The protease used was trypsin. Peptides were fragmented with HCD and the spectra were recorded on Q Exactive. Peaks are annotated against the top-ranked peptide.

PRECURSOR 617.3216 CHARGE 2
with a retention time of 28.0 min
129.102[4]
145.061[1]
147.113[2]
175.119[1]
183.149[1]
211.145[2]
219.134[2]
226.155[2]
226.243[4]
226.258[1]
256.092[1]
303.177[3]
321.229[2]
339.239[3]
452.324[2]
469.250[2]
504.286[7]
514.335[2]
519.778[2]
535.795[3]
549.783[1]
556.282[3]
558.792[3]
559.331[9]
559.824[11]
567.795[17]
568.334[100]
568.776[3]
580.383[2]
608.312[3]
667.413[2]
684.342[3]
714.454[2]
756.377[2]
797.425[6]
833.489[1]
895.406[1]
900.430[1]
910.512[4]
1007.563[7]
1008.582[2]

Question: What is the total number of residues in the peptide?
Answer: Residues: 10.

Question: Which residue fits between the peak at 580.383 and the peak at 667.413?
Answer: The separation is 87.030, consistent with serine (S) at residue mass 87.032.

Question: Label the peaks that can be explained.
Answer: 175.119 = y1, 303.177 = y2, 895.406 = y7, 226.155 = b2, 339.239 = b3, 452.324 = b4, 580.383 = b5, 667.413 = b6, 469.250 = y4-H3PO4, 556.282 = y5-H3PO4, 684.342 = y6-H3PO4, 797.425 = y7-H3PO4, 910.512 = y8-H3PO4, 1007.563 = y9-H3PO4, 504.286 = y9-H3PO4^2, 321.229 = b3-H2O, 833.489 = b8-H3PO4, 568.334 = precursor-H3PO4^2, 608.312 = precursor-H2O^2, 183.149 = PI-CO internal, 211.145 = PI internal

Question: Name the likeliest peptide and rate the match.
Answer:
  KPILQSPS(+79.97)QR - 85%
  KPILQS(+79.97)PSQR - 10%
Same sequence; the site is what is uncertain.

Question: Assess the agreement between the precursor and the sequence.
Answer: By calculation the m/z is 617.3212, which means an error of +0.7 ppm.

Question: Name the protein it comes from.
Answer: Protein ABIL3 (ABIL3, Q6NMC6), residues 190 to 199 (not unique: other genes encoding it, 1).

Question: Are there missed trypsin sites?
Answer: The peptide contains none.